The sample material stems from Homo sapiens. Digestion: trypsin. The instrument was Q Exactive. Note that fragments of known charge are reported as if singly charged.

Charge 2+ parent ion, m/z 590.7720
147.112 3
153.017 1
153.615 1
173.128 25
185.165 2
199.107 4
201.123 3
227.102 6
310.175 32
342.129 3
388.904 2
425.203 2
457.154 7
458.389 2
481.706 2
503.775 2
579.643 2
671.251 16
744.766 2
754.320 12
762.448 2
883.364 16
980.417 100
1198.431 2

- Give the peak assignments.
  147.112 y1 +K; 310.175 y2 +Y; 425.203 y3 +D; 754.320 y6 +DDV; 883.364 y7 +E; 980.417 y8 +P; 201.123 b2 +SL; 481.706 y8-H2O²⁺; 173.128 a2; 199.107 PE-CO internal; 227.102 PE internal; 342.129 PED internal; 457.154 PEDD internal; 671.251 PEDDVD internal

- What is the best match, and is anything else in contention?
  SLPEDDVDYK
Assignment confidence: confident
Could also be: none